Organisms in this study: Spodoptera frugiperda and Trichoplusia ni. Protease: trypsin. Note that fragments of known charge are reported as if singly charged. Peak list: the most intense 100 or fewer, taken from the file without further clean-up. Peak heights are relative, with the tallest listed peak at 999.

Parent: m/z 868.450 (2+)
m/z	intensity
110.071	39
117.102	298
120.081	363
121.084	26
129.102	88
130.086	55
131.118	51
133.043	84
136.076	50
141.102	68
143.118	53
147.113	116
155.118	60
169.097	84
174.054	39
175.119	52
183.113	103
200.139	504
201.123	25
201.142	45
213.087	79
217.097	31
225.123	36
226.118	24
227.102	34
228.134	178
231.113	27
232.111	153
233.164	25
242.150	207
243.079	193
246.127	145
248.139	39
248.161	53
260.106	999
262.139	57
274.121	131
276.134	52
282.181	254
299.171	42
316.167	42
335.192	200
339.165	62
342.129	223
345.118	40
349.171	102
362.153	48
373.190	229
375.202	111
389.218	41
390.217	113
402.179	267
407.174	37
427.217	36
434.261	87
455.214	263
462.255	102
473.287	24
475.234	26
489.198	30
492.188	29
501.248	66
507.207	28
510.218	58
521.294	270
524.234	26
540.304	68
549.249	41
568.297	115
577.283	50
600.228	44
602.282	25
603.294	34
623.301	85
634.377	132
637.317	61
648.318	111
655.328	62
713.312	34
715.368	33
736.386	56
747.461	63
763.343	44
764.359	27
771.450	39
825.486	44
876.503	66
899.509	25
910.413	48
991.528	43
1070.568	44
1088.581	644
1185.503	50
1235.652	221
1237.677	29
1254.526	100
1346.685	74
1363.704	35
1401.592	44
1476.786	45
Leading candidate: VC[Carbamidomethyl]LQFPDELLSVSTK (confident, 99%)
Calculated mass: 1734.8862 Da
Intensity explained: 60%
Cleavages seen: 13 of 14
Residues whose order the peaks leave open: V1-C2
Annotated peaks: 120.081 [immonium F] | 121.084 [immonium F 13C] | 129.102 [y1-H2O+] | 130.086 [y1-NH3+] | 133.043 [immonium C(cam)] | 147.113 [y1+] | 183.113 [internal LS-H2O] | 201.123 [internal LS] | 213.087 [internal PD] | 232.111 [a2+] | 242.150 [internal LQ] | 246.127 [internal C[Carbamidomethyl]L-CO] | 248.139 [internal QF-CO] | 248.161 [y2+] | 260.106 [b2+] | 274.121 [internal C[Carbamidomethyl]L] | 276.134 [internal QF] | 335.192 [y3+] | 342.129 [internal PDE] | 373.190 [b3+] | 389.218 [internal LQF] | 402.179 [internal C[Carbamidomethyl]LQ] | 434.261 [y4+] | 455.214 [internal PDEL] | 489.198 [internal FPDE] | 501.248 [b4+] | 521.294 [y5+] | 549.249 [internal C[Carbamidomethyl]LQF] | 568.297 [internal PDELL] | 634.377 [y6+] | 648.318 [b5+] | 655.328 [internal PDELLS] | 747.461 [y7+] | 876.503 [y8+] | 991.528 [y9+] | 1070.568 [y10-H2O+] | 1088.581 [y10+] | 1235.652 [y11+] | 1346.685 [y12-NH3+] | 1363.704 [y12+] | 1476.786 [y13+]